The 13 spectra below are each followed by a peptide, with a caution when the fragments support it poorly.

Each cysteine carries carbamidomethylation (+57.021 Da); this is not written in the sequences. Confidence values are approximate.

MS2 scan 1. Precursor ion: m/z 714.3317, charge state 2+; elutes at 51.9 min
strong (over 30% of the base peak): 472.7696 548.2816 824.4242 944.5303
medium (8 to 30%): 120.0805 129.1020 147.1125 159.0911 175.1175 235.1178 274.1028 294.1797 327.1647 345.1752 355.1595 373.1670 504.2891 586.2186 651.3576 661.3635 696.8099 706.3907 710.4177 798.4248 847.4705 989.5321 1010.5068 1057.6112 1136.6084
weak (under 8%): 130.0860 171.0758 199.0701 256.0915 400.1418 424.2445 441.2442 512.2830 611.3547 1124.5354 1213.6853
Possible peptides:
* ESSNWYLPFER, probability 99%
Calculated mass: 1426.6517 Da
From protein: Chromatin assembly factor 1 subunit A dimerization domain-containing protein (chaf-1, Q9U380)
Residues: 236-246
Labelled peaks: y1 = 175.1175 | y4 = 548.2816 | y5 = 661.3635 | y6 = 824.4242 | y7 = 1010.5068 | y8 = 1124.5354 | b2-18 = 199.0701 | b4-18 = 400.1418 | b5-18 = 586.2186 | immonium F = 120.0805 | immonium W = 159.0911

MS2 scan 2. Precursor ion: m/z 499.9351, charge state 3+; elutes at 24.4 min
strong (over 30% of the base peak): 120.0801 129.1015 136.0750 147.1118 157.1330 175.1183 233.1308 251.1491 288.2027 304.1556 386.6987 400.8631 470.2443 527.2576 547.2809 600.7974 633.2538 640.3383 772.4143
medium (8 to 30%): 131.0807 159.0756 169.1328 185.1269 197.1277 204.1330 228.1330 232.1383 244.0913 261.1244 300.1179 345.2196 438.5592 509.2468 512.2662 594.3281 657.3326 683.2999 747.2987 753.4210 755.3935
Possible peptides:
* ALLHIDDLHGHTR, probability 80%
* another sequence or form, probability 20%
Labelled peaks: y1 = 175.1183 | y4 = 470.2443 | y5^2 = 304.1556 | y10^2 = 600.7974 | y10^3 = 400.8631 | y11^2 = 657.3326 | y11^3 = 438.5592 | b2 = 185.1269 | a2 = 157.1330

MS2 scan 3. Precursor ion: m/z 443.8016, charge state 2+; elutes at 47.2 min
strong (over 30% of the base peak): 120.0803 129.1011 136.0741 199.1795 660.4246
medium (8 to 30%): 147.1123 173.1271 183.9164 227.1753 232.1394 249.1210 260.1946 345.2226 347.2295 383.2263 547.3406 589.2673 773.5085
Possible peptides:
* IILSISLK, probability 95%
Calculated mass: 885.5899 Da
From protein: Probable actin-related protein 2/3 complex subunit 2 (arx-4, Q8WTM6)
Residues: 55-62
Labelled peaks: y1 = 147.1123 | y2 = 260.1946 | y3 = 347.2295 | y5 = 547.3406 | y6 = 660.4246 | y7 = 773.5085 | b2 = 227.1753 | y1-18 = 129.1011 | a2 = 199.1795

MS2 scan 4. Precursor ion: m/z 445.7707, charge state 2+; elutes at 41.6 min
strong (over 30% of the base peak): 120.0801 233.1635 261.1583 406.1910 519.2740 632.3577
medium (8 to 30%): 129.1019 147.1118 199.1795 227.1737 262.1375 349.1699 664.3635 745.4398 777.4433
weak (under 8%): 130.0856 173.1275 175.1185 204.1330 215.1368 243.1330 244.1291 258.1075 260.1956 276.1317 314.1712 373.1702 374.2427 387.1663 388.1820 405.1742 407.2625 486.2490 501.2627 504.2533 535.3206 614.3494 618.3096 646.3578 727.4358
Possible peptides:
* LIEQFLK, probability 95%
Calculated mass: 889.5273 Da
From protein: Smu-1 suppressor of mec-8 and unc-52 protein (smu-1, G5EEG7)
Residues: 14-20
Labelled peaks: y1 = 147.1118 | y2 = 260.1956 | y3 = 407.2625 | y4 = 535.3206 | y5 = 664.3635 | y6 = 777.4433 | b2 = 227.1737 | y1-18 = 129.1019 | y1-17 = 130.0856 | y5-18 = 646.3578 | a2 = 199.1795 | EQF-18 internal = 387.1663 | EQF internal = 405.1742 | immonium F = 120.0801

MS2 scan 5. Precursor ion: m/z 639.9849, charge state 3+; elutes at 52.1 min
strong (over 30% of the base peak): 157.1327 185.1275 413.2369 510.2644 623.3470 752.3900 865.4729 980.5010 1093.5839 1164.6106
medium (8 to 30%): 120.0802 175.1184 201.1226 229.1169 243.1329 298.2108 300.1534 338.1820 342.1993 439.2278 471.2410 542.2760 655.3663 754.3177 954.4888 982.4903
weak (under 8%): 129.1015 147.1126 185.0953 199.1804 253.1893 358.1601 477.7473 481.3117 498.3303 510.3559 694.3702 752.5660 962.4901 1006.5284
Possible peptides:
* [+42.0106]-MIHSNEPLPYAIEYAK, probability 80%
* another sequence or form, probability 20%
Labelled peaks: y1 = 147.1126 | y4 = 510.2644 | y5 = 623.3470 | y6 = 694.3702 | y8 = 954.4888 | y8^2 = 477.7473 | y10 = 1164.6106 | b6 = 754.3177 | y1-18 = 129.1015 | y2-17 = 201.1226 | IHS internal = 338.1820

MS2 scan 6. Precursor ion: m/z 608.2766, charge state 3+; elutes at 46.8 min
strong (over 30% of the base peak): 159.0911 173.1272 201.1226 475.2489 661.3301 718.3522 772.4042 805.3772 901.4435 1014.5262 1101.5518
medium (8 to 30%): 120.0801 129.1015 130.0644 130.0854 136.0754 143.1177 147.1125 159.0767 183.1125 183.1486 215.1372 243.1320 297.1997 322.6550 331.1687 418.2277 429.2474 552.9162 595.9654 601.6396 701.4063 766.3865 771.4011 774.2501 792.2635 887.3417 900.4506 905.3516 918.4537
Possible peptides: unknown

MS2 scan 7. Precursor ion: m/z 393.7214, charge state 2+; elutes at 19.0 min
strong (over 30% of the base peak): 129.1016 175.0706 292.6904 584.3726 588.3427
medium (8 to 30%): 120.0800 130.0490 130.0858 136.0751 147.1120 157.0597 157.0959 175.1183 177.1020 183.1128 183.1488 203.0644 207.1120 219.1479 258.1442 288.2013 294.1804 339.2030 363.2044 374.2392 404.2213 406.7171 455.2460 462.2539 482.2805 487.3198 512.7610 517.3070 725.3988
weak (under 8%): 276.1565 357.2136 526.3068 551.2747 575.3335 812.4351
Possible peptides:
* DSPIQVK, probability 65%
* another sequence or form, probability 35%
Labelled peaks: y1 = 147.1120 | y3 = 374.2392 | y4 = 487.3198 | y5 = 584.3726 | y5^2 = 292.6904 | b2 = 203.0644 | y1-18 = 129.1016 | y1-17 = 130.0858 | y3-17 = 357.2136 | a2 = 175.0706 | PIQ internal = 339.2030

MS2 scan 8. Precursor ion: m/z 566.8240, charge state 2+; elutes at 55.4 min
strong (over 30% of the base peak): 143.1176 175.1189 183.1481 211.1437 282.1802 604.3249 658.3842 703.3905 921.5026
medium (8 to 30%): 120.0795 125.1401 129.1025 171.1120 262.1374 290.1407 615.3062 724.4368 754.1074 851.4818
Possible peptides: unknown

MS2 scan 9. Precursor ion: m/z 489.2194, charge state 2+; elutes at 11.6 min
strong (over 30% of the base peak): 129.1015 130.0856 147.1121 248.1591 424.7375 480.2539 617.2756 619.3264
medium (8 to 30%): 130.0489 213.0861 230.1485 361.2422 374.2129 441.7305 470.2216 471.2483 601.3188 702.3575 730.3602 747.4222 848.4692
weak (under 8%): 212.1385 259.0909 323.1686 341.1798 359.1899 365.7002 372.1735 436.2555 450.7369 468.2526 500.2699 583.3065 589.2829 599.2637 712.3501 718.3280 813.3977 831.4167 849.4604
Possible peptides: no reliable match

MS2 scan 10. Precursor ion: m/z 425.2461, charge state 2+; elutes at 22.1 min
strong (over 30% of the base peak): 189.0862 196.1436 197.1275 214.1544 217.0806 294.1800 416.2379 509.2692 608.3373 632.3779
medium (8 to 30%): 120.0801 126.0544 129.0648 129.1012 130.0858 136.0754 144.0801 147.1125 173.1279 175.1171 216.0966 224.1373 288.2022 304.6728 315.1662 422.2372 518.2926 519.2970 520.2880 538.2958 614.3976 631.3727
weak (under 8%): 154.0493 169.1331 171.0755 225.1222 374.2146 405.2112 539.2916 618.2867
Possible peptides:
* QIVSQFK, probability 95%
Calculated mass: 848.4756 Da
From protein: Leucine carboxyl methyltransferase 1 (lcmt-1, P46554)
Residues: 225-231
Labelled peaks: y1 = 147.1125 | y2 = 294.1800 | y3 = 422.2372 | y4 = 509.2692 | y5 = 608.3373 | y5^2 = 304.6728 | y1-18 = 129.1012 | y1-17 = 130.0858 | y3-17 = 405.2112 | b2-18 = 224.1373 | b2-17 = 225.1222 | b5-18 = 538.2958 | a2 = 214.1544 | precursor-18^2 = 416.2379 | SQ internal = 216.0966 | VSQ internal = 315.1662 | immonium F = 120.0801

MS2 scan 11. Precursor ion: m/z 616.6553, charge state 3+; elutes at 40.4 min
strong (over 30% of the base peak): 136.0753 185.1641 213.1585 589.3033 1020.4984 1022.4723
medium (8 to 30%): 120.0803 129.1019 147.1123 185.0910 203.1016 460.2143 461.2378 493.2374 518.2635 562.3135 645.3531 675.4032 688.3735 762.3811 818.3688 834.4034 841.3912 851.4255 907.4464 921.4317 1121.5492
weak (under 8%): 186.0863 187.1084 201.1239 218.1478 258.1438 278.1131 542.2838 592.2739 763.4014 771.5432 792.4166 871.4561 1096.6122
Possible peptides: unidentified

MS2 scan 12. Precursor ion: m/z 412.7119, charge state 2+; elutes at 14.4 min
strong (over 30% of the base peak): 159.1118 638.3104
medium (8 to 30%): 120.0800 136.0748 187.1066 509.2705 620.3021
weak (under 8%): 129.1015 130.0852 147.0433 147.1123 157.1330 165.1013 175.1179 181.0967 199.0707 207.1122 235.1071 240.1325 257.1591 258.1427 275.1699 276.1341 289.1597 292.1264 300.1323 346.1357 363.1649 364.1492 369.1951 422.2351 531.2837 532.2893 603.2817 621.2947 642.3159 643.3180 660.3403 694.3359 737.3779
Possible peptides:
* SVESFQK, probability 98%
Calculated mass: 823.4076 Da
From protein: Transcription elongation factor SPT4 (spt-4, Q9TZ93)
Residues: 23-29
Labelled peaks: y1 = 147.1123 | y2 = 275.1699 | y3 = 422.2351 | y4 = 509.2705 | y5 = 638.3104 | y6 = 737.3779 | y6^2 = 369.1951 | b2 = 187.1066 | y1-18 = 129.1015 | y1-17 = 130.0852 | y2-18 = 257.1591 | y2-17 = 258.1427 | y5-18 = 620.3021 | a2 = 159.1118 | SF-28 internal = 207.1122 | SF internal = 235.1071 | FQ internal = 276.1341 | ESF-18 internal = 346.1357 | SFQ internal = 363.1649 | ESF internal = 364.1492 | immonium F = 120.0800

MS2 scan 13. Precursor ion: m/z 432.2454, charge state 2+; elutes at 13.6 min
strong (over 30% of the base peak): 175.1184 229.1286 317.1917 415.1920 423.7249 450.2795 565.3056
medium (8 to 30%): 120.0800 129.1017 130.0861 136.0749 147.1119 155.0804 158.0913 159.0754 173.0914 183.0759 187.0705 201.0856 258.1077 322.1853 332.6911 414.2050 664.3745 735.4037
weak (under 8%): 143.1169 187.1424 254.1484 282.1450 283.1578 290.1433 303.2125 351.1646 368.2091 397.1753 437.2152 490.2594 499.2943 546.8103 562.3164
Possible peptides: not identified

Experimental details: Source organism: Caenorhabditis elegans. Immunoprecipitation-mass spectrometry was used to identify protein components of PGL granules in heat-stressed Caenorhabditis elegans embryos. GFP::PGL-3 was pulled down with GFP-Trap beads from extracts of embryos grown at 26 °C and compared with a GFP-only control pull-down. The peptides come from proteins digested with trypsin. Which instrument and fragmentation? Orbitrap Exploris 480 and HCD.